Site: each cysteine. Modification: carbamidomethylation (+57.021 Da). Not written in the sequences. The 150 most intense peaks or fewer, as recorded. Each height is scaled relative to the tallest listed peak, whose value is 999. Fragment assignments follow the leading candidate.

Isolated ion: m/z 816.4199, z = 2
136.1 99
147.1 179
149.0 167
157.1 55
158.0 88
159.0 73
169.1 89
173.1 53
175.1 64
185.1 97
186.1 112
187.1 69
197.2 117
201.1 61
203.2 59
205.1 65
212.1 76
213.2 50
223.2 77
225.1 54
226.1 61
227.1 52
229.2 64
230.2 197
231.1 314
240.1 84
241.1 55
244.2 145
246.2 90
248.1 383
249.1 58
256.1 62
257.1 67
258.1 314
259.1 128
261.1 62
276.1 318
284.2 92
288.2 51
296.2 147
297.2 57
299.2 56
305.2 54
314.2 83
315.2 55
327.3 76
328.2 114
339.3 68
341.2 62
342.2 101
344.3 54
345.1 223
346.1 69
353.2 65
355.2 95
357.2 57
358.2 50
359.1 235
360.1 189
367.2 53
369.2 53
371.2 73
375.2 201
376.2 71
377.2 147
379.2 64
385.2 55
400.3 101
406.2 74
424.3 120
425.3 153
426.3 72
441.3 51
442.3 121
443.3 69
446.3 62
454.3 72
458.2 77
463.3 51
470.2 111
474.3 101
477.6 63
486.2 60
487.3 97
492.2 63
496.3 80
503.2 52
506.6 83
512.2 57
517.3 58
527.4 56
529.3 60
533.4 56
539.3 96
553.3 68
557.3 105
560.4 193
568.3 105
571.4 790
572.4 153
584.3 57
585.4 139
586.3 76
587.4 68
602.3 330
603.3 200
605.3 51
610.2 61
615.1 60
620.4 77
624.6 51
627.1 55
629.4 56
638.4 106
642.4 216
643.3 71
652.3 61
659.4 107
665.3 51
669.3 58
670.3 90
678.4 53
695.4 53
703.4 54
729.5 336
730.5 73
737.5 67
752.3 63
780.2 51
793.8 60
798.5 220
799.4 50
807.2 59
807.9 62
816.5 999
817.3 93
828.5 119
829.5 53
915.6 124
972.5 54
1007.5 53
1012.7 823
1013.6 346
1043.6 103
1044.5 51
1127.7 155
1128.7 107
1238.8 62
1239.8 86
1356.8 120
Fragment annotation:
y1	147.1
y3	375.2
y4	474.3
y5	571.4
y6	642.4
y7	729.5
y8	828.5
y9	915.6
y10	1012.7
y11	1127.7
b3	377.2
b5	620.4
y5-H2O	553.3
y12-NH3	1238.8
b2-H2O	258.1
b3-H2O	359.1
b4-H2O	487.3
b5-H2O	602.3
b9-H2O	972.5
b10-H2O	1043.6
a2	248.1
b2 or y2	276.1
y13 or b13	1356.8
y3 13C	376.2
y5 13C	572.4
y6 13C	643.3
y7 13C	730.5
y8 13C	829.5
y10 13C	1013.6
y11 13C	1128.7
Matches:
#1 QFTQDPSVSAPVVEK: 99%
Mass error: +3.1 ppm
Intensity explained: 37%
Cleavages seen: 11 of 14
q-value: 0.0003
Protein match: Uncharacterized protein (Tb06.5F5.20, Q583S1)
Residues: 340-354
Protein's organism: Trypanosoma brucei
Neutral mass: 1630.825 Da
Order taken from the database: Q1-T3, V13-E14

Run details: Taxon: Trypanosoma brucei. Sample details: strain: procyclic form 29-13; material: mitochondrial extract; extract: streptavidin pulldown of biotinylated proteins; genotype: RESC8-TurboID, RESC14 RNAi. The peptides result from digestion with trypsin. Run on Orbitrap Fusion Lumos, fragmented with HCD. The fragment scans are low resolution (about ±0.5 m/z).